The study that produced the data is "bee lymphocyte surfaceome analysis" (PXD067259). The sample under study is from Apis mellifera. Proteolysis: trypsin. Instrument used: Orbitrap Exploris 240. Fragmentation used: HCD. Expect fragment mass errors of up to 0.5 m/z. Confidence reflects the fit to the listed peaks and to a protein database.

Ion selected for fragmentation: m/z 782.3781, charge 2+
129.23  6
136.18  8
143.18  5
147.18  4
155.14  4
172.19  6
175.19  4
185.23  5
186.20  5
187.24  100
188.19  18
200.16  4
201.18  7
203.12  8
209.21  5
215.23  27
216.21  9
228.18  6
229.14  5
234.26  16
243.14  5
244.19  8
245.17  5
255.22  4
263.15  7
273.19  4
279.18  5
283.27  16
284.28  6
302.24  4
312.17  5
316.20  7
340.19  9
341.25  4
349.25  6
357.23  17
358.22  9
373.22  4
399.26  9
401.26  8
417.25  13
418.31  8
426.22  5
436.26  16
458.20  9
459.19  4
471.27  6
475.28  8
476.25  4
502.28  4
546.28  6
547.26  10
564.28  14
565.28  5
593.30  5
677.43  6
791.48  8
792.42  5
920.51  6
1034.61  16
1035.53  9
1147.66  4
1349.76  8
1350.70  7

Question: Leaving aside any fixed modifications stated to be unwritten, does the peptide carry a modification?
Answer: The answer is no.

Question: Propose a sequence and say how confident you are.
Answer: TLSDINENIQSDSK
Confidence in the match: 99%

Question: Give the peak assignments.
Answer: 129.23 -> y1-H2O | 147.18 -> y1 | 187.24 -> a2 | 215.23 -> b2 | 234.26 -> y2 | 302.24 -> b3 | 349.25 -> y3 | 399.26 -> b4-H2O | 417.25 -> b4 | 436.26 -> y4 | 502.28 -> a5 | 546.28 -> y5-H2O | 547.26 -> y5-NH3 | 564.28 -> y5 | 565.28 -> y5 isotope | 677.43 -> y6 | 791.48 -> y7 | 792.42 -> y7 isotope | 920.51 -> y8 | 1034.61 -> y9 | 1035.53 -> y9 isotope | 1147.66 -> y10 | 1349.76 -> y12 | 1350.70 -> y12 isotope

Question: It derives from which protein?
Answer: Myb-like protein X (LOC551646, A0A7M7MW77), residues 201 to 214.